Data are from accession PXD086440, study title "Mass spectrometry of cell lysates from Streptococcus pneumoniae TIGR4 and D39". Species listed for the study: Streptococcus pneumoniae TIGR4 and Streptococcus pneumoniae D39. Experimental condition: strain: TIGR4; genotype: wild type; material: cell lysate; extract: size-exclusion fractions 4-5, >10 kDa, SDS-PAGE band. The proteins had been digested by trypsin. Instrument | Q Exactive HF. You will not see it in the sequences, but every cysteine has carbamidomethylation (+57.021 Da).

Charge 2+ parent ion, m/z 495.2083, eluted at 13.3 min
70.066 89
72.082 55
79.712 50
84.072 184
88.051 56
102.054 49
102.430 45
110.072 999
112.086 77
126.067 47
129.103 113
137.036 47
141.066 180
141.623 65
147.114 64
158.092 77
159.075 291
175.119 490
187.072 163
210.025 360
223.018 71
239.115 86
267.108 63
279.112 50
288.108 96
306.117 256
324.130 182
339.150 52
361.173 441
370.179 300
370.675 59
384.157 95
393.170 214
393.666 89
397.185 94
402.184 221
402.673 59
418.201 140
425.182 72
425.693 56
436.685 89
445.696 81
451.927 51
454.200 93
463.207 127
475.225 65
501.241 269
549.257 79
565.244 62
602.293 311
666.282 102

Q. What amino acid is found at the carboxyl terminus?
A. It is arginine (R).

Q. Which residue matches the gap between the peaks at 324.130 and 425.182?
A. The interval measures 101.052 and matches threonine (T), residue mass 101.048.

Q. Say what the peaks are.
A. y1 (175.12), y3 (418.20), y4 (565.24), y5 (666.28), y6 2+ (402.18), b2 (187.07), b3 (324.13), b4 (425.18), y1-NH3 (158.09), y4-CH4SO (501.24), y5-CH4SO (602.29), y6-CH4SO 2+ (370.18), y6-H2O 2+ (393.17), y6-NH3 2+ (393.67), b3-H2O (306.12), a2 (159.08), a4 (397.19), internal HT (239.12), internal EH (267.11), E immonium (102.05), H immonium (110.07), R-NH3 immonium (112.09)

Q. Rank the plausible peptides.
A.
1) GEHTM[+15.9949]QDR [98%]

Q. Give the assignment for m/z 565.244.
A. The ion y4 gives the peak at m/z 565.244; it corresponds to the last 4 residues (MQDR), charge 1+.

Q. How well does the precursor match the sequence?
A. Taking 495.2089 as the calculated m/z, the error equals -1.2 ppm.